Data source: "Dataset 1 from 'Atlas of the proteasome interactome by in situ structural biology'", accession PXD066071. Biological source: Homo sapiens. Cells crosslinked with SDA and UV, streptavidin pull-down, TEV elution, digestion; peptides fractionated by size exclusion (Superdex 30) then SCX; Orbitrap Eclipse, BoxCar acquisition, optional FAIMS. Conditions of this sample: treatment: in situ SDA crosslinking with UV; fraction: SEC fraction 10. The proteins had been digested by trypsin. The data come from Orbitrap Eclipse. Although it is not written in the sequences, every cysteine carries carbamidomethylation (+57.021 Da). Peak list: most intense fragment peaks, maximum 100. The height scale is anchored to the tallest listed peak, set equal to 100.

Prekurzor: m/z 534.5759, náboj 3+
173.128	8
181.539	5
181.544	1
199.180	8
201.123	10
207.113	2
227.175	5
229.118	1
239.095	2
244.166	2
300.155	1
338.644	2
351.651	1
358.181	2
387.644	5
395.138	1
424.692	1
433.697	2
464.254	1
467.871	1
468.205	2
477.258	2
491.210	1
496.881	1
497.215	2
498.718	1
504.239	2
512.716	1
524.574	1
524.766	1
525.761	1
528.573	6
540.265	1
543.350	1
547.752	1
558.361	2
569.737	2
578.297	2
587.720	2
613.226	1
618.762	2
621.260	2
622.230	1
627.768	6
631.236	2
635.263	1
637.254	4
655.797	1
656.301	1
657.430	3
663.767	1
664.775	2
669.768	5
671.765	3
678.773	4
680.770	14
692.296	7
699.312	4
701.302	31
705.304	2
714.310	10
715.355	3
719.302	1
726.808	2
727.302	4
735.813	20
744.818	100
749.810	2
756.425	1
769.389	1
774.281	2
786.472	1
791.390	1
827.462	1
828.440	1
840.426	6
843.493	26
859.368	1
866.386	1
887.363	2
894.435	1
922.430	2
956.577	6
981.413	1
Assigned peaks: a2 (173.13); b2 (201.12); y6^2 (358.18); internal SFC (395.14); y4 (464.25); y11^3 (467.87); y11^3 iso1 (468.21); y8^2 (491.21); y12^3 (496.88); y12^3 iso1 (497.22); b8^2 (512.72); prec-18^3 (528.57); y9^2 (547.75); b9^2 (569.74); y5 (578.30); y10-18^2 (618.76); y10^2 (627.77); b10^2 (635.26); b11-18^2 (669.77); b11^2 (678.77); y11-18^2 (692.30); y11^2 (701.30); y6 (715.36); b12-18^2 (719.30); y12-18^2 (735.81); y12^2 (744.82); b6 (774.28); y7 (828.44); a7 (859.37); b7 (887.36); y8 (981.41)
Proposed sequence: ISFCLDIHNMSVK + a calcium ion in place of two protons (+37.947 Da) (site open)
How sure: 0.90
From protein: 26S proteasome non-ATPase regulatory subunit 3 (PSMD3, O43242); Protein positions: 480-492; Taxon: Homo sapiens; Measured neutral mass: 1600.706 Da